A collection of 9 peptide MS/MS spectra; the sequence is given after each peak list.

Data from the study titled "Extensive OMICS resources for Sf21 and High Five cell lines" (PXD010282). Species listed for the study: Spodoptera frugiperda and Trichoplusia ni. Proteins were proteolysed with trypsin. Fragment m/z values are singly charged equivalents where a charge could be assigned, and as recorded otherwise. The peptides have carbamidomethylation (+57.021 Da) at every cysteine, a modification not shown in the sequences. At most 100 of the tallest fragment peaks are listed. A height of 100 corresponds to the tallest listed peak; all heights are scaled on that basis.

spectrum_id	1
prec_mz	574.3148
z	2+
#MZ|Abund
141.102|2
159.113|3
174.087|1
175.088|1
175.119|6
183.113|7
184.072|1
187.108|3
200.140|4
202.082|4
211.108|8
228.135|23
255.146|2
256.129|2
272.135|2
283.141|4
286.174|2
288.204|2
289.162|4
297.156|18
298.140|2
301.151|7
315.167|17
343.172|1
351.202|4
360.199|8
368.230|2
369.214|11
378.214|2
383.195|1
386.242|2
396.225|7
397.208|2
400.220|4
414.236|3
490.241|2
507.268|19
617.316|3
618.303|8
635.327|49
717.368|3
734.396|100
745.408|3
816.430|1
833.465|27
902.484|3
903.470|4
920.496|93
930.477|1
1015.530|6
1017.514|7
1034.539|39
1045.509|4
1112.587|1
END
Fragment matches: 159.113 [int. SV-28] | 174.087 [int. NS-28] | 175.119 [y1] | 184.072 [int. NS-18] | 187.108 [int. SV] | 200.140 [a2] | 202.082 [int. NS] | 211.108 [b2-17] | 228.135 [b2] | 272.135 [y2-17] | 283.141 [int. NSV-18] | 286.174 [int. SVV] | 289.162 [y2] | 297.156 [b3-18] | 298.140 [b3-17] | 301.151 [int. NSV] | 315.167 [b3] | 343.172 [y3-17] | 360.199 [y3] | 386.242 [a4] | 396.225 [b4-18] | 397.208 [b4-17] | 400.220 [int. NSVV] | 414.236 [b4] | 490.241 [y4-17] | 507.268 [y4] | 618.303 [y5-17] | 635.327 [y5] | 717.368 [y6-17] | 734.396 [y6] | 816.430 [y7-17] | 833.465 [y7] | 902.484 [y8-18] | 903.470 [y8-17] | 920.496 [y8] | 1017.514 [y9-17] | 1034.539 [y9]
Proposed sequence: INSVVQFANR (confidence 99%)
Cleavages seen: 9 of 9

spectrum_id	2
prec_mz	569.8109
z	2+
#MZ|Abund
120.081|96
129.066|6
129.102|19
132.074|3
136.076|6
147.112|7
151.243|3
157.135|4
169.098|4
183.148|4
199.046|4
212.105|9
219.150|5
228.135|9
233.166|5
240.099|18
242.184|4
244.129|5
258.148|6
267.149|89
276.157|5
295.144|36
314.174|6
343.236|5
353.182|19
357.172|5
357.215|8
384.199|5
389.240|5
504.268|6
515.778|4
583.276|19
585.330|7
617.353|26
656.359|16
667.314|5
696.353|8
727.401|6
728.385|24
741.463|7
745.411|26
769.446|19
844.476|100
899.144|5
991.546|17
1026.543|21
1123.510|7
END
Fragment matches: 120.081 [imm(F)] | 129.102 [y1-18] | 147.112 [y1] | 228.135 [int. VQ] | 258.148 [y2-18] | 267.149 [a2] | 276.157 [y2] | 295.144 [b2] | 389.240 [y3] | 504.268 [y4] | 617.353 [y5] | 727.401 [y6-18] | 728.385 [y6-17] | 745.411 [y6] | 844.476 [y7] | 991.546 [y8]
Proposed sequence: FFVQLDLEK (confidence 99%)
Cleavages seen: 8 of 8
Organism: Trichoplusia ni

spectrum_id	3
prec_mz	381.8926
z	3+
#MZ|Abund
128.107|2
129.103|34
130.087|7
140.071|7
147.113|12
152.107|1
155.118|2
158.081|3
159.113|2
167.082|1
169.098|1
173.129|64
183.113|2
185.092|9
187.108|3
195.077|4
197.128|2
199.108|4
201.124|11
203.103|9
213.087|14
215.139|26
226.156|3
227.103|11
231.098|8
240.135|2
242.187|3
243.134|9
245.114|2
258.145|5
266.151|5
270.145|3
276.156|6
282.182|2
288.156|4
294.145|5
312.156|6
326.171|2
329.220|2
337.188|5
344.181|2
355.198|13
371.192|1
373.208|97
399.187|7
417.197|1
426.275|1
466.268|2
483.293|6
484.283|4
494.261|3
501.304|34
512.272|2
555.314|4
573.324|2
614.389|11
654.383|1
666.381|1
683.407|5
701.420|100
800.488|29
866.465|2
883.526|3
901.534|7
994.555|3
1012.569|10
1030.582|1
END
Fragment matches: 129.103 [y1-18] | 130.087 [y1-17] | 147.113 [y1] | 173.129 [int. TV-28] | 183.113 [int. TV-18] | 187.108 [y3^2] | 199.108 [int. PE-28] | 201.124 [int. TV] | 203.103 [int. ET-28] | 213.087 [int. ET-18] | 215.139 [a2] | 226.156 [int. KP] | 227.103 [int. PE] | 231.098 [int. ET] | 242.187 [int. IK] | 243.134 [b2] | 258.145 [y2-18] | 270.145 [int. TVS-18] | 276.156 [y2] | 288.156 [int. TVS] | 326.171 [b3-18] | 329.220 [int. SIK] | 344.181 [b3] | 355.198 [y3-18] | 373.208 [y3] | 417.197 [int. ETVS] | 426.275 [int. SIKP] | 483.293 [y4-18] | 484.283 [y4-17] | 501.304 [y4] | 512.272 [b5-18] | 614.389 [y5] | 683.407 [y6-18] | 701.420 [y6] | 800.488 [y7] | 883.526 [y8-18] | 901.534 [y8] | 1012.569 [y9-18] | 1030.582 [y9]
Proposed sequence: LETVSIKPEK (confidence 99%)
Cleavages seen: 9 of 9
Organism: Trichoplusia ni

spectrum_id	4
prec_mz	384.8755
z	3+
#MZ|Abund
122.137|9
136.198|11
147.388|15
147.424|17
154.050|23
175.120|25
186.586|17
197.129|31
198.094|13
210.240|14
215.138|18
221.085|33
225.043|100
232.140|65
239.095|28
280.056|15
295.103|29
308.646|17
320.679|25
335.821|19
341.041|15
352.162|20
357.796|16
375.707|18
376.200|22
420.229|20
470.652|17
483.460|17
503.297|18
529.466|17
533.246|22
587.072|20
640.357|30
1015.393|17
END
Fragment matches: 175.120 [y1] | 215.138 [a2] | 320.679 [y5^2] | 375.707 [y6-18^2] | 376.200 [y6-17^2] | 420.229 [y7^2] | 503.297 [y4] | 640.357 [y5]
Proposed sequence: ELAAQHNTIR (confidence 90%)
Cleavages seen: 4 of 9
Organism: Trichoplusia ni

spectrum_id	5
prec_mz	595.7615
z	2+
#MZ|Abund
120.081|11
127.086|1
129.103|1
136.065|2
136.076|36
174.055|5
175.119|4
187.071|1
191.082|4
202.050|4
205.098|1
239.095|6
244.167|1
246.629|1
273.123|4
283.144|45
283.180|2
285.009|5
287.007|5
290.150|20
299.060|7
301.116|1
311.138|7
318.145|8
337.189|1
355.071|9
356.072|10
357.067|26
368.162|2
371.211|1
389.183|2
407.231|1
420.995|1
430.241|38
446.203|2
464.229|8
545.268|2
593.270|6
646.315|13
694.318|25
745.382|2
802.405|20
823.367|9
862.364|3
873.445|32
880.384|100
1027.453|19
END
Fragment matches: 120.081 [imm(F)] | 136.076 [imm(Y)] | 175.119 [y1] | 187.071 [int. GE] | 205.098 [int. FG] | 283.144 [a2] | 311.138 [b2] | 368.162 [b3] | 464.229 [y4] | 593.270 [y5] | 694.318 [y6] | 823.367 [y7] | 880.384 [y8] | 1027.453 [y9]
Proposed sequence: YFGETEGTMR (confidence 99%)
Cleavages seen: 7 of 9

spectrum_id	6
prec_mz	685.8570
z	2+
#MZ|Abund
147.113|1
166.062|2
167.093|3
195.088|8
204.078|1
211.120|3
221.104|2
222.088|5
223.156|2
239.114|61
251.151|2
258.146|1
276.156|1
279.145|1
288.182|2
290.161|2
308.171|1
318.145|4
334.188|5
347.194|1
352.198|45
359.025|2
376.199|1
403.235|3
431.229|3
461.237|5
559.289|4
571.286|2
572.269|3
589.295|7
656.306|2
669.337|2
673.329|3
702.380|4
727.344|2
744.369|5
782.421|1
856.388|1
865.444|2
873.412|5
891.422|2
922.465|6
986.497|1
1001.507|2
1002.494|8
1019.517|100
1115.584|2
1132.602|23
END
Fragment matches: 147.113 [y1] | 211.120 [a2] | 221.104 [b2-18] | 223.156 [int. HL-28] | 239.114 [b2] | 251.151 [int. HL] | 258.146 [y2-18] | 276.156 [y2] | 318.145 [int. PGY] | 334.188 [b3-18] | 347.194 [y3] | 352.198 [b3] | 431.229 [int. LPGY] | 461.237 [y4] | 559.289 [int. PGYIQ] | 571.286 [y5-18] | 572.269 [y5-17] | 589.295 [y5] | 669.337 [b6] | 673.329 [int. PGYIQN] | 702.380 [y6] | 782.421 [b7] | 865.444 [y7] | 922.465 [y8] | 1001.507 [y9-18] | 1002.494 [y9-17] | 1019.517 [y9] | 1115.584 [y10-17] | 1132.602 [y10]
Proposed sequence: THLPGYIQNAEK (confidence 99%)
Cleavages seen: 10 of 11
Organism: Trichoplusia ni

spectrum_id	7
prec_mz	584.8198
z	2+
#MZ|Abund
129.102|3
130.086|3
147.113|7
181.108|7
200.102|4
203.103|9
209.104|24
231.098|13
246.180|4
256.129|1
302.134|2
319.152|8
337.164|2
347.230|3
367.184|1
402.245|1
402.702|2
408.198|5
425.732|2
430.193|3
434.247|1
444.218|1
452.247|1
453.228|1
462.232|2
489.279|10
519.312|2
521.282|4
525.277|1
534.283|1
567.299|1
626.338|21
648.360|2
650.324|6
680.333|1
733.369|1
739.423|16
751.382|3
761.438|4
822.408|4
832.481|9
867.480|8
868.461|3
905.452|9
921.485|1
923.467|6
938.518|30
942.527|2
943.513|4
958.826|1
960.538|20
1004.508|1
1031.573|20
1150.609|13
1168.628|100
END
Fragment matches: 129.102 [y1-18] | 130.086 [y1-17] | 147.113 [y1] | 181.108 [a2] | 200.102 [int. AQ] | 203.103 [int. ET-28] | 209.104 [b2] | 231.098 [int. ET] | 246.180 [y2] | 302.134 [int. ETA] | 319.152 [b3-18] | 337.164 [b3] | 347.230 [y3] | 367.184 [b7-18^2] | 402.702 [b8-18^2] | 408.198 [b4] | 453.228 [b9-18^2] | 462.232 [b9^2] | 519.312 [y5] | 521.282 [b5] | 648.360 [y6] | 650.324 [b6] | 733.369 [b7-18] | 751.382 [b7] | 761.438 [y7] | 822.408 [b8] | 832.481 [y8] | 905.452 [b9-18] | 923.467 [b9] | 942.527 [y9-18] | 943.513 [y9-17] | 960.538 [y9] | 1004.508 [b10-18] | 1031.573 [y10] | 1168.628 [precursor]
Proposed sequence: HAQAIETATVK (confidence 99%)
Cleavages seen: 10 of 10
Organism: Trichoplusia ni

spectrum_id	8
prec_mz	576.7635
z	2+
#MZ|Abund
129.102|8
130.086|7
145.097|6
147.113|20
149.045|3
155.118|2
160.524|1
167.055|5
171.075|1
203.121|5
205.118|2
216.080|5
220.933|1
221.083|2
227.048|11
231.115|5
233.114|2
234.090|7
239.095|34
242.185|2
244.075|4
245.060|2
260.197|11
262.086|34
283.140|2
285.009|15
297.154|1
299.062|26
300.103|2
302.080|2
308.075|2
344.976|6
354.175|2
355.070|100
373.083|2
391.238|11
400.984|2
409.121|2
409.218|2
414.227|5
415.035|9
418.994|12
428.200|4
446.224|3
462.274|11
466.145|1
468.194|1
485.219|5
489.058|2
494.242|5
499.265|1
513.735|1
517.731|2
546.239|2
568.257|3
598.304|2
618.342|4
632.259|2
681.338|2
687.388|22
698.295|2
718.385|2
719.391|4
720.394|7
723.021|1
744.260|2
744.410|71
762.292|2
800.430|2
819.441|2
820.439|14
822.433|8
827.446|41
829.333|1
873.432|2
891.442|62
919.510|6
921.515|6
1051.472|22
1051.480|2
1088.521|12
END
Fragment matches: 129.102 [y1-18] | 130.086 [y1-17] | 147.113 [y1] | 234.090 [a2] | 242.185 [y2-18] | 244.075 [b2-18] | 260.197 [y2] | 262.086 [b2] | 283.140 [int. GPQ] | 297.154 [int. PQA] | 308.075 [int. CM[Oxidation]] | 354.175 [int. GPQA] | 391.238 [y3] | 409.121 [b3] | 414.227 [y8-64^2] | 428.200 [int. PQAM] | 446.224 [y8^2] | 462.274 [y4] | 466.145 [b4] | 517.731 [y9-17^2] | 568.257 [precursor-17^2] | 687.388 [y6] | 698.295 [b7-64] | 744.410 [y7] | 762.292 [b7] | 827.446 [y8-64] | 829.333 [b8-64] | 891.442 [y8] | 1051.472 [y9]
Proposed sequence: TCM[Oxidation]GPQAMLK (confidence 99%)
Cleavages seen: 8 of 9
Organism: Trichoplusia ni

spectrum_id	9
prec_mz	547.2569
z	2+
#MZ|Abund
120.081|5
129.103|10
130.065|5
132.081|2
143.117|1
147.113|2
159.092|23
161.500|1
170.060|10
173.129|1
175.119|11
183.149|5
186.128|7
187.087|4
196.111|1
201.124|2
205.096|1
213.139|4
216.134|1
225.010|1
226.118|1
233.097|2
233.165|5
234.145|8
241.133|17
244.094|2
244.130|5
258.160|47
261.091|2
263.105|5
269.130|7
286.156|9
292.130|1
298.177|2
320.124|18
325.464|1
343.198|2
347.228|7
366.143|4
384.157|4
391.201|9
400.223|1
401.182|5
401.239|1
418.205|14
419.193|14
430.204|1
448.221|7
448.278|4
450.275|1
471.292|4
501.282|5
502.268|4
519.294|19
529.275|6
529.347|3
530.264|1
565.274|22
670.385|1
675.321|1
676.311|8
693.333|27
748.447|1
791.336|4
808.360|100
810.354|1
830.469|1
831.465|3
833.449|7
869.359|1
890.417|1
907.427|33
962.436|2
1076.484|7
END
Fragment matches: 120.081 [imm(F)] | 159.092 [imm(W)] | 175.119 [y1] | 205.096 [int. FG] | 244.094 [int. DQ] | 258.160 [a2] | 286.156 [b2] | 401.182 [b3] | 418.205 [y4] | 565.274 [y5] | 675.321 [y6-18] | 676.311 [b5] | 693.333 [y6] | 791.336 [y7-17] | 808.360 [y7] | 907.427 [y8]
Proposed sequence: WVDQFGADR (confidence 99%)
Cleavages seen: 6 of 8
Organism: Trichoplusia ni